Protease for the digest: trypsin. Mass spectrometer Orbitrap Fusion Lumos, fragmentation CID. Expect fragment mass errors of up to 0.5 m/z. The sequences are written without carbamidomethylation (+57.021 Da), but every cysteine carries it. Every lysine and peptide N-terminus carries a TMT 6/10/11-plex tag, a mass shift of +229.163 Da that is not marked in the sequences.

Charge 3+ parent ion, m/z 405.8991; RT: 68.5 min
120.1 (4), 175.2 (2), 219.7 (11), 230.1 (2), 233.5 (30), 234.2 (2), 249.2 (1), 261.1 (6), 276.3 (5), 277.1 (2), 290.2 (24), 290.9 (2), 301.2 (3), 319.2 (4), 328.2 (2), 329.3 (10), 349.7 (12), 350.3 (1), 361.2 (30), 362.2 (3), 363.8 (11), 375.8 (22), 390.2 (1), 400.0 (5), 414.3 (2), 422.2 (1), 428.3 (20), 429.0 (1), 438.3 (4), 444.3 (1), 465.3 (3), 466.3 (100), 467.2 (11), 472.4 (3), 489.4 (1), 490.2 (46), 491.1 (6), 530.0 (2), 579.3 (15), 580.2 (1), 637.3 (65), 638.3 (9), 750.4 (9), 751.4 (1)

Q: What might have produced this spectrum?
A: VHLFEWR (0.99)

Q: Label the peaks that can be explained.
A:
m/z 120.1: imm(F)
m/z 233.5: b2^2+
m/z 290.2: b3^2+
m/z 301.2: a1
m/z 319.2: y4^2+
m/z 329.3: b1
m/z 361.2: y2
m/z 362.2: y2 isotope
m/z 363.8: b4^2+
m/z 375.8: y5^2+
m/z 400.0: p-18^3+
m/z 428.3: b5^2+
m/z 438.3: a2
m/z 466.3: b2
m/z 467.2: b2 isotope
m/z 490.2: y3
m/z 491.1: y3 isotope
m/z 579.3: b3
m/z 580.2: b3 isotope
m/z 637.3: y4
m/z 638.3: y4 isotope
m/z 750.4: y5
m/z 751.4: y5 isotope